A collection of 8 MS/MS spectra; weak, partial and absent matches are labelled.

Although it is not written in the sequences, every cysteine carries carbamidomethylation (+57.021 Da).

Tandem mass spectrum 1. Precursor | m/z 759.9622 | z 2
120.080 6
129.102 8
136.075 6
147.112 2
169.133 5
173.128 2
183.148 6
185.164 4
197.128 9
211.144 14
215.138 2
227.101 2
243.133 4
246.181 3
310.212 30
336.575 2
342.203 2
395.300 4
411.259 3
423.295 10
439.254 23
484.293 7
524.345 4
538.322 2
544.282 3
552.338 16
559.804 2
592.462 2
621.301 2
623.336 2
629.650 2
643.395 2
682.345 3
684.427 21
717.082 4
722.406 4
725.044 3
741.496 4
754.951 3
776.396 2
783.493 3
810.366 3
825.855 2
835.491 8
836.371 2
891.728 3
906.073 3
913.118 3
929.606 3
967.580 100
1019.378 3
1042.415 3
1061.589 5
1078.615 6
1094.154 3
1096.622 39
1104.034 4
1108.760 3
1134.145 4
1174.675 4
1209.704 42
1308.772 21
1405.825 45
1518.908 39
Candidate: IPVIEPSVPELVVK [confident, 99%]
Annotation:
120.080 6 ?
129.102 8 y(1)-18
136.075 6 ?
147.112 2 y(1)
169.133 5 PV-28 internal
173.128 2 ?
183.148 6 a(2)
185.164 4 ?
197.128 9 PV internal
211.144 14 b(2)
215.138 2 IE-28 internal
227.101 2 EP internal
243.133 4 IE internal
246.181 3 y(2)
310.212 30 b(3)
336.575 2 ?
342.203 2 VIE internal
395.300 4 a(4)
411.259 3 ?
423.295 10 b(4)
439.254 23 PVIE internal
484.293 7 y(9)(2+)
524.345 4 a(5)
538.322 2 PELVV internal
544.282 3 ?
552.338 16 b(5)
559.804 2 ?
592.462 2 ?
621.301 2 ?
623.336 2 PVIEPS internal
629.650 2 ?
643.395 2 ?
682.345 3 ?
684.427 21 y(6)
717.082 4 ?
722.406 4 ?
725.044 3 ?
741.496 4 ?
754.951 3 ?
776.396 2 ?
783.493 3 y(7)
810.366 3 ?
825.855 2 ?
835.491 8 b(8)
836.371 2 ?
891.728 3 ?
906.073 3 ?
913.118 3 ?
929.606 3 ?
967.580 100 y(9)
1019.378 3 ?
1042.415 3 ?
1061.589 5 b(10)
1078.615 6 y(10)-18
1094.154 3 ?
1096.622 39 y(10)
1104.034 4 ?
1108.760 3 ?
1134.145 4 ?
1174.675 4 b(11)
1209.704 42 y(11)
1308.772 21 y(12)
1405.825 45 y(13)
1518.908 39 p

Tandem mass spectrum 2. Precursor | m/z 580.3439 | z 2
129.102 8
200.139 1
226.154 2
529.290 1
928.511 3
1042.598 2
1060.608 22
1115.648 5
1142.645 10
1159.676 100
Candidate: TLHQRIHRV [tentative, 60%]; another sequence or form [tentative, 40%]
Annotation:
129.102 8 ?
200.139 1 ?
226.154 2 ?
529.290 1 ?
928.511 3 y(7)-17
1042.598 2 b(8)
1060.608 22 ?
1115.648 5 ?
1142.645 10 ?
1159.676 100 p

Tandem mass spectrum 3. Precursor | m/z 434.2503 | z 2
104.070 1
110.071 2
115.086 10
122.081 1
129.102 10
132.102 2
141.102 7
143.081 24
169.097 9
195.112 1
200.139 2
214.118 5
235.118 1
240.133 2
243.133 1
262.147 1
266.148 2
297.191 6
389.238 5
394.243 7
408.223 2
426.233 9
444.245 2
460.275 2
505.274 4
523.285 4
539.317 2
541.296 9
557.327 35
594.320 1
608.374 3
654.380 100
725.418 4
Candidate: AAAPPAKEI [confident, 99%]
Annotation:
104.070 1 ?
110.071 2 ?
115.086 10 a(2)
122.081 1 ?
129.102 10 ?
132.102 2 y(1)
141.102 7 AP-28 internal
143.081 24 b(2)
169.097 9 AP internal
195.112 1 PP internal
200.139 2 AK internal
214.118 5 b(3)
235.118 1 ?
240.133 2 AAP internal
243.133 1 y(2)-18
262.147 1 ?
266.148 2 APP internal
297.191 6 PAK internal
389.238 5 y(3)
394.243 7 PPAK internal
408.223 2 b(5)
426.233 9 PAKE internal
444.245 2 ?
460.275 2 y(4)
505.274 4 ?
523.285 4 PPAKE internal
539.317 2 y(5)-18
541.296 9 ?
557.327 35 y(5)
594.320 1 ?
608.374 3 ?
654.380 100 y(6)
725.418 4 y(7)

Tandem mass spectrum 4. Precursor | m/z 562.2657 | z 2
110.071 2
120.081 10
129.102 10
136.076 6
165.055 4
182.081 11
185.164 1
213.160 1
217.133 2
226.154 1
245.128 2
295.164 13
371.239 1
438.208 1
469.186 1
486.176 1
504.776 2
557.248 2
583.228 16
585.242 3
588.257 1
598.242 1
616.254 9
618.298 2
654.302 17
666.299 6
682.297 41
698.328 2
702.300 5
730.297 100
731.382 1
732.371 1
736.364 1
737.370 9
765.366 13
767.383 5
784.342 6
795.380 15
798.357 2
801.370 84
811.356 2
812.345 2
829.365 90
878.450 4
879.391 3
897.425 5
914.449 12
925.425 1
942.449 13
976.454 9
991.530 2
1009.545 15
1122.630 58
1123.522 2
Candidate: FPM[Oxidation]SHNVLY [confident, 99%]
Annotation:
110.071 2 Imm-H
120.081 10 Imm-F
129.102 10 ?
136.076 6 Imm-Y
165.055 4 ?
182.081 11 y(1)
185.164 1 VL-28 internal
213.160 1 VL internal
217.133 2 a(2)
226.154 1 ?
245.128 2 b(2)
295.164 13 y(2)
371.239 1 ?
438.208 1 SHNV internal
469.186 1 PM[Oxidation]SH internal
486.176 1 M[Oxidation]SHN internal
504.776 2 ?
557.248 2 ?
583.228 16 PM[Oxidation]SHN internal
585.242 3 ?
588.257 1 a(5)
598.242 1 b(5)-18
616.254 9 b(5)
618.298 2 ?
654.302 17 ?
666.299 6 b(6)-64
682.297 41 PM[Oxidation]SHNV internal
698.328 2 ?
702.300 5 a(6)
730.297 100 b(6)
731.382 1 ?
732.371 1 y(6)
736.364 1 ?
737.370 9 ?
765.366 13 b(7)-64
767.383 5 ?
784.342 6 ?
795.380 15 ?
798.357 2 ?
801.370 84 a(7)
811.356 2 b(7)-18
812.345 2 b(7)-17
829.365 90 b(7)
878.450 4 b(8)-64
879.391 3 ?
897.425 5 ?
914.449 12 a(8)
925.425 1 b(8)-17
942.449 13 b(8)
976.454 9 y(8)
991.530 2 ?
1009.545 15 ?
1122.630 58 ?
1123.522 2 p

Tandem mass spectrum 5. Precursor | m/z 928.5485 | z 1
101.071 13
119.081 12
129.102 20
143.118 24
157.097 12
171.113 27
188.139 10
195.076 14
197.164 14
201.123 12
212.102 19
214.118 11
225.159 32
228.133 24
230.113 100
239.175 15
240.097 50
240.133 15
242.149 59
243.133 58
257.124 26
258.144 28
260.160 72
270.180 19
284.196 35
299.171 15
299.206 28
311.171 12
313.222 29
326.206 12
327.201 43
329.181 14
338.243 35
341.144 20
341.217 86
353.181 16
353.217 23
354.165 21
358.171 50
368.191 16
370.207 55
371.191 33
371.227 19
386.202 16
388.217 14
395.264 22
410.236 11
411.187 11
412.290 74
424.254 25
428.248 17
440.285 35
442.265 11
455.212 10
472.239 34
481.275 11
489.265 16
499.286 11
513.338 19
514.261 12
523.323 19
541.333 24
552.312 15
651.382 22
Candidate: GLLGVTQQL [confident, 99%]
Annotation:
101.071 13 Imm-Q
119.081 12 ?
129.102 20 ?
143.118 24 a(2)
157.097 12 ?
171.113 27 b(2)
188.139 10 ?
195.076 14 ?
197.164 14 ?
201.123 12 ?
212.102 19 ?
214.118 11 ?
225.159 32 ?
228.133 24 ?
230.113 100 ?
239.175 15 ?
240.097 50 ?
240.133 15 GVT-18 internal
242.149 59 y(2)-18
243.133 58 ?
257.124 26 ?
258.144 28 GVT internal
260.160 72 y(2)
270.180 19 LGV internal
284.196 35 b(3)
299.171 15 ?
299.206 28 ?
311.171 12 VTQ-18 internal
313.222 29 a(4)
326.206 12 ?
327.201 43 ?
329.181 14 VTQ internal
338.243 35 ?
341.144 20 ?
341.217 86 b(4)
353.181 16 ?
353.217 23 ?
354.165 21 ?
358.171 50 TQQ internal
368.191 16 ?
370.207 55 y(3)-18
371.191 33 ?
371.227 19 LGVT internal
386.202 16 GVTQ internal
388.217 14 y(3)
395.264 22 ?
410.236 11 ?
411.187 11 ?
412.290 74 a(5)
424.254 25 ?
428.248 17 ?
440.285 35 b(5)
442.265 11 ?
455.212 10 ?
472.239 34 y(4)-17
481.275 11 ?
489.265 16 y(4)
499.286 11 ?
513.338 19 a(6)
514.261 12 ?
523.323 19 b(6)-18
541.333 24 b(6)
552.312 15 ?
651.382 22 b(7)-18

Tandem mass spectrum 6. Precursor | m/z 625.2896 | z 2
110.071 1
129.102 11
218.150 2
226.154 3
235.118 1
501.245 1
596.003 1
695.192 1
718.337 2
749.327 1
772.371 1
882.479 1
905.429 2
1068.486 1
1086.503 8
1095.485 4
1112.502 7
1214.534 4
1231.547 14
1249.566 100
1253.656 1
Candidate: HPQDRDRYY [fairly confident, 90%]
Annotation:
110.071 1 Imm-H
129.102 11 ?
218.150 2 ?
226.154 3 ?
235.118 1 b(2)
501.245 1 y(3)
596.003 1 ?
695.192 1 ?
718.337 2 ?
749.327 1 b(6)
772.371 1 y(5)
882.479 1 ?
905.429 2 b(7)
1068.486 1 b(8)
1086.503 8 ?
1095.485 4 y(8)-17
1112.502 7 y(8)
1214.534 4 ?
1231.547 14 ?
1249.566 100 p
1253.656 1 ?

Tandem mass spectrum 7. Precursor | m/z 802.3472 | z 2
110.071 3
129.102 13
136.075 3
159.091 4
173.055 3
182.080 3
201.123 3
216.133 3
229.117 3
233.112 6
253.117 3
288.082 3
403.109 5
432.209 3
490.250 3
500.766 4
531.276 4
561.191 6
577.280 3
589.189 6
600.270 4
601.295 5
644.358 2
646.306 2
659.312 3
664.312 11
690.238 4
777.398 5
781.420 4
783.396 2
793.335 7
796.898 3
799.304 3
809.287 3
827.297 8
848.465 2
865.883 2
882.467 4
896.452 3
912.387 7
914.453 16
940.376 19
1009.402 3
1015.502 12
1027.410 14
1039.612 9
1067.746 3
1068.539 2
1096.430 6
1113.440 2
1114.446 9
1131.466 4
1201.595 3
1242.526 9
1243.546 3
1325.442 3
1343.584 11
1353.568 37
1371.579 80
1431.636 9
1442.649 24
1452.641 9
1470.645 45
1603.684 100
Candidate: GDDDWTHLSSKEVD [confident, 99%]
Annotation:
110.071 3 Imm-H
129.102 13 ?
136.075 3 ?
159.091 4 Imm-W
173.055 3 b(2)
182.080 3 ?
201.123 3 LS internal
216.133 3 SK internal
229.117 3 EV internal
233.112 6 y(2)
253.117 3 ?
288.082 3 b(3)
403.109 5 b(4)
432.209 3 SSKE internal
490.250 3 y(4)
500.766 4 ?
531.276 4 ?
561.191 6 a(5)
577.280 3 y(5)
589.189 6 b(5)
600.270 4 ?
601.295 5 y(10)(2+)
644.358 2 ?
646.306 2 y(6)-18
659.312 3 ?
664.312 11 y(6)
690.238 4 b(6)
777.398 5 y(7)
781.420 4 ?
783.396 2 ?
793.335 7 p-18(2+)
796.898 3 ?
799.304 3 a(7)
809.287 3 b(7)-18
827.297 8 b(7)
848.465 2 ?
865.883 2 ?
882.467 4 ?
896.452 3 y(8)-18
912.387 7 a(8)
914.453 16 y(8)
940.376 19 b(8)
1009.402 3 b(9)-18
1015.502 12 y(9)
1027.410 14 b(9)
1039.612 9 ?
1067.746 3 ?
1068.539 2 ?
1096.430 6 b(10)-18
1113.440 2 ?
1114.446 9 b(10)
1131.466 4 ?
1201.595 3 y(10)
1242.526 9 b(11)
1243.546 3 ?
1325.442 3 ?
1343.584 11 a(12)
1353.568 37 b(12)-18
1371.579 80 b(12)
1431.636 9 y(12)
1442.649 24 a(13)
1452.641 9 b(13)-18
1470.645 45 b(13)
1603.684 100 p

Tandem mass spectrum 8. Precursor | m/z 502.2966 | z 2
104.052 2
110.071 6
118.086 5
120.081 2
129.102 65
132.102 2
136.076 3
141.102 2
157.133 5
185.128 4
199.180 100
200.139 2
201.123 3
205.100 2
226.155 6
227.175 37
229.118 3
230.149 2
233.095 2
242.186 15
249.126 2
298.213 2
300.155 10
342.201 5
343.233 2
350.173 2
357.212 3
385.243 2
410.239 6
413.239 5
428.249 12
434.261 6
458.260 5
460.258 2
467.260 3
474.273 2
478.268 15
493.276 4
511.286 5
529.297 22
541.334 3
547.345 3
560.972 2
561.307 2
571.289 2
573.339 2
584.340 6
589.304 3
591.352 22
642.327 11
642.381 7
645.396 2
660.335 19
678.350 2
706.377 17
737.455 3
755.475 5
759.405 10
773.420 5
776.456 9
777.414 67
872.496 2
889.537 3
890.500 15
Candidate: LLADLKTMV [confident, 99%]
Annotation:
104.052 2 Imm-M
110.071 6 ?
118.086 5 y(1)
120.081 2 ?
129.102 65 ?
132.102 2 ?
136.076 3 ?
141.102 2 ?
157.133 5 LA-28 internal
185.128 4 LA internal
199.180 100 a(2)
200.139 2 ?
201.123 3 DL-28 internal
205.100 2 TM-28 internal
226.155 6 ?
227.175 37 b(2)
229.118 3 DL internal
230.149 2 KT internal
233.095 2 TM internal
242.186 15 LK internal
249.126 2 y(2)
298.213 2 b(3)
300.155 10 LAD internal
342.201 5 ?
343.233 2 LKT internal
350.173 2 y(3)
357.212 3 DLK internal
385.243 2 a(4)
410.239 6 ?
413.239 5 b(4)
428.249 12 ADLK internal
434.261 6 ?
458.260 5 DLKT internal
460.258 2 y(4)-18
467.260 3 ?
474.273 2 LKTM internal
478.268 15 y(4)
493.276 4 ?
511.286 5 ?
529.297 22 ?
541.334 3 ?
547.345 3 ?
560.972 2 ?
561.307 2 ?
571.289 2 ?
573.339 2 y(5)-18
584.340 6 ?
589.304 3 ?
591.352 22 y(5)
642.327 11 ?
642.381 7 ?
645.396 2 ?
660.335 19 ?
678.350 2 ?
706.377 17 y(6)
737.455 3 b(7)-18
755.475 5 ?
759.405 10 y(7)-18
773.420 5 ?
776.456 9 ?
777.414 67 y(7)
872.496 2 y(8)-18
889.537 3 ?
890.500 15 y(8)

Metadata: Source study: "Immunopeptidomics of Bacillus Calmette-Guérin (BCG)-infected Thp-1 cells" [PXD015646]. PMA-differentiated THP-1 cells infected with BCG-GFP; lysis, immunoprecipitation with W6/32 (HLA class I), acid elution, RP-HPLC cleanup into two pooled fractions (odd/even); nanoLC-MS/MS on Orbitrap Fusion Lumos, HCD, searched with no enzyme specificity. The spectra come from peptides that were not subjected to protease digestion. Acquisition instrument: Orbitrap Fusion Lumos.